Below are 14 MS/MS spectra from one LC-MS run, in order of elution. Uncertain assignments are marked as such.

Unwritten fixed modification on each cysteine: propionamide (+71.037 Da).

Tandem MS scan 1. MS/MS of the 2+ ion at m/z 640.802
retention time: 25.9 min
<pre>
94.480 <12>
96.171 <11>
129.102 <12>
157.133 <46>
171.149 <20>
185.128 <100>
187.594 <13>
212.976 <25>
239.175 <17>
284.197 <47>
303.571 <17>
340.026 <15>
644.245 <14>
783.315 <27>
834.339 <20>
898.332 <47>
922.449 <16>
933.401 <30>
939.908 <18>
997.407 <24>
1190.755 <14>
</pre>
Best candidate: ALVVDNGSGM(ox)CK (prob. 0.90)
Share of listed intensity explained: 59%; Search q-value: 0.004
Fragment ions: 783.315 (y7), 898.332 (y8), 997.407 (y9), 185.128 (b2), 284.197 (b3), 129.102 (y1-H2O), 834.339 (y8-CH4SO), 157.133 (a2)

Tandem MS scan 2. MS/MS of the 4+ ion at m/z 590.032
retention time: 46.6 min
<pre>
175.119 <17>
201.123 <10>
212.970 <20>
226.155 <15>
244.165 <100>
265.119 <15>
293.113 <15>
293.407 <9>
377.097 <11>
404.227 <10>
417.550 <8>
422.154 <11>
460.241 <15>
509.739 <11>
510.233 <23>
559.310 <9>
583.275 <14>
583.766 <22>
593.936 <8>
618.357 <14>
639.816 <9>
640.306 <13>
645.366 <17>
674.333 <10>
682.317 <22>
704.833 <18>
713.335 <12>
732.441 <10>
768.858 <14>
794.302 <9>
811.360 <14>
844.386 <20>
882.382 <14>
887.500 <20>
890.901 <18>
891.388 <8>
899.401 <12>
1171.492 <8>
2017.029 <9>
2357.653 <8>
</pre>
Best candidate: QDVSSRPEHFIEQEDVTDPK picked at isotope +1 (prob. 0.90)
Share of listed intensity explained: 55%; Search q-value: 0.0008
Fragment ions: 244.165 (y2), 460.241 (y4), 559.310 (y5), 674.333 (y6), 713.335 (b12^2), 899.401 (b15^2), 226.155 (y2-H2O), 882.382 (b8-NH3), 509.739 (b9-H2O^2), 510.233 (b9-NH3^2), 583.275 (b10-H2O^2), 583.766 (b10-NH3^2), 639.816 (b11-H2O^2), 640.306 (b11-NH3^2), 704.833 (b12-NH3^2), 768.858 (b13-NH3^2), 890.901 (b15-NH3^2), 201.123 (VT internal)

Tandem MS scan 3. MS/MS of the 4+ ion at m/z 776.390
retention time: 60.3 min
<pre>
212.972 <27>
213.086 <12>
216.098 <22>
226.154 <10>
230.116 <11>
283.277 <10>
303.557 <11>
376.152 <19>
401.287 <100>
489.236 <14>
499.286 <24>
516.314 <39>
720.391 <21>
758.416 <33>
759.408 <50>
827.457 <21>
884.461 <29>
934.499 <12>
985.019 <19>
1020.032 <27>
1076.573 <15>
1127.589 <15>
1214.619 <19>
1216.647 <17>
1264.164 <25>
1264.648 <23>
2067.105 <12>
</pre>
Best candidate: NTGTEAPDYLATVDVNPKSPQYSQVIHR picked at isotope +2 (prob. 0.90)
Share of listed intensity explained: 32%; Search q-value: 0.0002
Fragment ions: 1127.589 (y9), 1214.619 (y10), 720.391 (y12^2), 884.461 (y15^2), 1020.032 (y18^2), 1076.573 (y19^2), 1264.164 (y22^2), 216.098 (b2), 376.152 (PDY internal), 489.236 (PDYL internal)

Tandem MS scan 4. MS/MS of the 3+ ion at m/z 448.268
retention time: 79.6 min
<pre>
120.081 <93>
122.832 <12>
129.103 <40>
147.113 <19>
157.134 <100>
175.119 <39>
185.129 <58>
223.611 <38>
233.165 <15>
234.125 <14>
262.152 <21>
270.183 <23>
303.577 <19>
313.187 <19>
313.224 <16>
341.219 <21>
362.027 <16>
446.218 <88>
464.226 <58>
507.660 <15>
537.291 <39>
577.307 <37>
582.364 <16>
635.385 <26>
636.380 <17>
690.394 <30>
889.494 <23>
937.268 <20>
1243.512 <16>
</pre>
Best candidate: ALGVLAQLIW(ox)SR (prob. 0.90)
Share of listed intensity explained: 65%; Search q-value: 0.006
Fragment ions: 175.119 (y1), 262.152 (y2), 464.226 (y3), 577.307 (y4), 690.394 (y5), 889.494 (y7), 636.380 (y11^2), 185.129 (b2), 341.219 (b4), 446.218 (y3-H2O), 223.611 (y3-H2O^2), 635.385 (b7-H2O), 157.134 (a2), 313.224 (a4), 270.183 (LGV internal), 313.187 (LAQ internal)

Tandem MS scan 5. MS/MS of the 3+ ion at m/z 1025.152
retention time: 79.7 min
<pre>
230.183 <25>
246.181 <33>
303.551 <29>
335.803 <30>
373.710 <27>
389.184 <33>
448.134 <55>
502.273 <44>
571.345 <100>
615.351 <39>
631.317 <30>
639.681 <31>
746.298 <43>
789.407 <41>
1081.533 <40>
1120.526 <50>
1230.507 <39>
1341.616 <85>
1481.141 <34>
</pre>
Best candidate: CTLLLPEGTGGAFSIDSEEYEAM(ox)PVEVK picked at isotope +1 (prob. 0.90)
Share of listed intensity explained: 41%; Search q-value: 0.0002
Fragment ions: 246.181 (y2), 571.345 (y5), 789.407 (y7), 1081.533 (y9), 389.184 (b3), 502.273 (b4), 615.351 (b5)

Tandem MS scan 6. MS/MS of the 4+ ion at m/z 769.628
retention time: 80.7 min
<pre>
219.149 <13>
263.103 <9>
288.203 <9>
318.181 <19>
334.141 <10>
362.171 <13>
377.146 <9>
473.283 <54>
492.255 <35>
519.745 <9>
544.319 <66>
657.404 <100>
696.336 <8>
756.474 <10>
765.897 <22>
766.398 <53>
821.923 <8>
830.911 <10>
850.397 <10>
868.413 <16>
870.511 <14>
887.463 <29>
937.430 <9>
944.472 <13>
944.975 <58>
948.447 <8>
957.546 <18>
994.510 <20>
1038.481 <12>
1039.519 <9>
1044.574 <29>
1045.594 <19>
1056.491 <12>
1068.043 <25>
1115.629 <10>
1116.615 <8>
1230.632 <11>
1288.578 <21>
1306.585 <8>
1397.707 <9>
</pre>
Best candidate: AQGPDGGLTASTYSYLGGFDASSNVLAGQLR picked at isotope +2 (prob. 0.90)
Share of listed intensity explained: 54%; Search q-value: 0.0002
Fragment ions: 288.203 (y2), 473.283 (y4), 544.319 (y5), 657.404 (y6), 756.474 (y7), 870.511 (y8), 957.546 (y9), 1044.574 (y10), 1115.629 (y11), 1230.632 (y12), 696.336 (b8), 868.413 (b10), 1056.491 (b12), 1306.585 (b14), 850.397 (b10-H2O), 937.430 (b11-H2O), 1038.481 (b12-H2O), 1288.578 (b14-H2O), 263.103 (FD internal), 334.141 (FDA internal), 377.146 (GGFD internal)

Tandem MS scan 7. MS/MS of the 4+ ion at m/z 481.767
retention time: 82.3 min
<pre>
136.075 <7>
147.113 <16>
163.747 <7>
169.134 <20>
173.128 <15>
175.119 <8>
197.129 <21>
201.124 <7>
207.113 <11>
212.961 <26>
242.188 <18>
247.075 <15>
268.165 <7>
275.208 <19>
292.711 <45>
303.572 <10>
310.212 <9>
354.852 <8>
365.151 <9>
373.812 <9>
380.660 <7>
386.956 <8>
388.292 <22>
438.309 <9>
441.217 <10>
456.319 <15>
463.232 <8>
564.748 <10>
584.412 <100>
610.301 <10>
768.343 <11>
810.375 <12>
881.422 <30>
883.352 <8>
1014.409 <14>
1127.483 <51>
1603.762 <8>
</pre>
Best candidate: IMEHVEAAMDLVPVLKK picked at isotope +1 (prob. 0.99)
Share of listed intensity explained: 66%; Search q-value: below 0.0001
Fragment ions: 147.113 (y1), 275.208 (y2), 388.292 (y3), 584.412 (y5), 292.711 (y5^2), 610.301 (b5), 810.375 (b7), 881.422 (b8), 441.217 (b8^2), 1127.483 (b10), 169.134 (VP-CO internal), 197.129 (VP internal), 242.188 (LK internal), 247.075 (MD internal), 310.212 (LVP internal), 438.309 (PVLK internal)

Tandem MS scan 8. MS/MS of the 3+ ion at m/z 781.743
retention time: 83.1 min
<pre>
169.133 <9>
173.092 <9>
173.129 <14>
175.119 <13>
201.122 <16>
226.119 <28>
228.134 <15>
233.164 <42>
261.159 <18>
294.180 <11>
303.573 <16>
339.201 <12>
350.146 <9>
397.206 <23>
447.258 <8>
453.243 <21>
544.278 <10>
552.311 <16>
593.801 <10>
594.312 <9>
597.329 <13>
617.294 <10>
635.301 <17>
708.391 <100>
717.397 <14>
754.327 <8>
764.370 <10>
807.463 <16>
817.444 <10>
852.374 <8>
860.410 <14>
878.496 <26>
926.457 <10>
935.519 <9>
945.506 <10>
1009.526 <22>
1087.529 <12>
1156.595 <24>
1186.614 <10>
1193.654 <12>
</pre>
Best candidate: FLSSEAPQINVFMAVPTIYSK picked at isotope +1 (prob. 0.99)
Share of listed intensity explained: 71%; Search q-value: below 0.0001
Fragment ions: 397.206 (y3), 708.391 (y6), 807.463 (y7), 878.496 (y8), 1009.526 (y9), 1156.595 (y10), 261.159 (b2), 635.301 (b6), 860.410 (b8), 1087.529 (b10), 1186.614 (b11), 594.312 (y5-NH3), 945.506 (y17-H2O^2), 617.294 (b6-H2O), 233.164 (a2), 173.129 (LS-CO internal), 201.122 (LS internal), 226.119 (PQ internal), 228.134 (IN internal), 339.201 (PQI internal), 453.243 (PQIN internal), 552.311 (PQINV internal)

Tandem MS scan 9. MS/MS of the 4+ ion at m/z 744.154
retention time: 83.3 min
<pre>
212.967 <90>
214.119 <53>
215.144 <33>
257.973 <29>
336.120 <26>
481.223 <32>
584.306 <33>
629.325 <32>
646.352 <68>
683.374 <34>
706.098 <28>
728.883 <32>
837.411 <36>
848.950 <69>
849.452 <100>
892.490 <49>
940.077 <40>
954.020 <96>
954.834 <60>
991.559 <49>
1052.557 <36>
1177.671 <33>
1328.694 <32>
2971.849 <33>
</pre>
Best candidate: NVLGAEVGEPVPLPEHGVSVVFVNLGNTK picked at isotope +2 (prob. 0.90)
Share of listed intensity explained: 52%; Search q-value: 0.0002
Fragment ions: 646.352 (y6), 892.490 (y8), 991.559 (y9), 848.950 (y16^2), 954.020 (y18^2), 214.119 (b2), 584.306 (b6), 683.374 (b7), 629.325 (y6-NH3), 849.452 (y16^2 isotope)

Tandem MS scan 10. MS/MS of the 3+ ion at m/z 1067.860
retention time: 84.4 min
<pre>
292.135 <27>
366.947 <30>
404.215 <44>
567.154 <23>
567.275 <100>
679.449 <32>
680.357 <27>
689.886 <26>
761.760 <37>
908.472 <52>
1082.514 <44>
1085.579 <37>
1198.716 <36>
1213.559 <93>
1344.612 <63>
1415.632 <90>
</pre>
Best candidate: KPVIAAVN(deam)GYALGGGCELAMMCDIIYAGEK picked at isotope +1 (prob. 0.65); KPVIAAVNGYALGGGCELAMMCDIIYAGEK picked at isotope +2 (prob. 0.20)
Either deamidation, or the instrument picked a heavier isotope.
Fragment ions for the leading candidate: 404.215 (y4), 567.275 (y5), 680.357 (y6), 908.472 (y8), 1082.514 (y9), 1213.559 (y10), 1344.612 (y11), 1415.632 (y12), 679.449 (b7), 1085.579 (b11)

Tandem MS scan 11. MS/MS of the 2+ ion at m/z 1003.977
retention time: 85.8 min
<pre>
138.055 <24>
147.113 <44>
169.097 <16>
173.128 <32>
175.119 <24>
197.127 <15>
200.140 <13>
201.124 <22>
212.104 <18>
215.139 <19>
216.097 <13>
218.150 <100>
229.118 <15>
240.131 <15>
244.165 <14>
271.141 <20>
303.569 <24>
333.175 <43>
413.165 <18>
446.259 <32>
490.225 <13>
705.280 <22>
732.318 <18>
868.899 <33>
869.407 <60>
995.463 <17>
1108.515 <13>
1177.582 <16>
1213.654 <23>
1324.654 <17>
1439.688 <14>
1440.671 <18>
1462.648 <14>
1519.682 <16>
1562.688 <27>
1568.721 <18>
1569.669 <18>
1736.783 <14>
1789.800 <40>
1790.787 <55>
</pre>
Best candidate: unassigned

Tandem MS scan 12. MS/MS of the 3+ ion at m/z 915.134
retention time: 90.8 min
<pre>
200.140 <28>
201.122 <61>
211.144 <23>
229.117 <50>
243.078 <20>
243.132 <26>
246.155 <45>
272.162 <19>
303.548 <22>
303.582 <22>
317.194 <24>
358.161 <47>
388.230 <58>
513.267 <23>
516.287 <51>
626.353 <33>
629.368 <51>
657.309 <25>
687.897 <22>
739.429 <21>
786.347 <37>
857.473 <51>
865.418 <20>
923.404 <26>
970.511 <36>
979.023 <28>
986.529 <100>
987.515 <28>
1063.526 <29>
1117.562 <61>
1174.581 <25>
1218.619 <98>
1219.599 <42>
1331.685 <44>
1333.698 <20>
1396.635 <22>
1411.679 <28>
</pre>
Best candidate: DLEEGLEPGSSALLLTMEDLLQAAAR picked at isotope +1 (prob. 0.99)
Share of listed intensity explained: 69%; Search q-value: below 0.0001
Fragment ions: 246.155 (y2), 317.194 (y3), 388.230 (y4), 516.287 (y5), 629.368 (y6), 857.473 (y8), 986.529 (y9), 1117.562 (y10), 1218.619 (y11), 1331.685 (y12), 979.023 (y19^2), 229.117 (b2), 358.161 (b3), 657.309 (b6), 786.347 (b7), 1411.679 (b14), 970.511 (y19-NH3^2), 201.122 (a2), 243.132 (LE internal), 513.267 (PGSSAL internal)

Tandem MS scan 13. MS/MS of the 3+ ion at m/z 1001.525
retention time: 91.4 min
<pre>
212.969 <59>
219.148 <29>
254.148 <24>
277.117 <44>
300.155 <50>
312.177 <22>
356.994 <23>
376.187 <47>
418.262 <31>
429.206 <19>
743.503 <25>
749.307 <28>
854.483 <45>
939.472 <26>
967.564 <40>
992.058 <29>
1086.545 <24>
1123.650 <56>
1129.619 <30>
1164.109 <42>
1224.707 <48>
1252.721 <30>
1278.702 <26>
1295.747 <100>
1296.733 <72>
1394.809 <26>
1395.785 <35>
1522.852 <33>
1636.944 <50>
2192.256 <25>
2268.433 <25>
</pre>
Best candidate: EAVFEVSDTMSAVLQVATGVISTLQIHR picked at isotope +1 (prob. 0.90)
Share of listed intensity explained: 51%; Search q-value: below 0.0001
Fragment ions: 312.177 (y2), 854.483 (y7), 967.564 (y8), 1123.650 (y10), 1224.707 (y11), 1295.747 (y12), 1394.809 (y13), 1522.852 (y14), 1164.109 (y22^2), 300.155 (b3), 1278.702 (y12-NH3), 429.206 (b4-H2O), 277.117 (FE internal), 376.187 (VFE internal)

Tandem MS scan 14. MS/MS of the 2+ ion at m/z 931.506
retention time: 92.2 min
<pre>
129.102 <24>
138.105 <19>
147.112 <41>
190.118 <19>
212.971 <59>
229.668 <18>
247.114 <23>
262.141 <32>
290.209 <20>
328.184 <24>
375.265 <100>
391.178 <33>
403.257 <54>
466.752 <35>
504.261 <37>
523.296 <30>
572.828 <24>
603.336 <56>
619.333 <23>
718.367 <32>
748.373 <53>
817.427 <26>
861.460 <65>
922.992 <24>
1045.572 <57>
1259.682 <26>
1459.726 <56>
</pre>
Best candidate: KRW(diox)QTLLSVDDLVEK (prob. 0.35)
Fragment ions: 147.112 (y1), 603.336 (y5), 718.367 (y6), 817.427 (y7), 1045.572 (b8), 523.296 (b8^2), 572.828 (b9^2), 1259.682 (b10), 129.102 (y1-H2O), 922.992 (parent-NH3^2)

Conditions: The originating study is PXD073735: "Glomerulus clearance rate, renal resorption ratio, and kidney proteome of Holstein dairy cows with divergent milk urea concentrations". Species sampled: Bos taurus. Kidney cortex and medulla powder was lysed, separated by SDS-PAGE, and each lane cut into 10 slices for in-gel trypsin digestion. Peptides were run on EASY-nLC 1200 C18 nanoLC with a Q Exactive HF Orbitrap; slice data merged per animal. Proteins were cut into peptides with trypsin. Acquired on Q Exactive HF.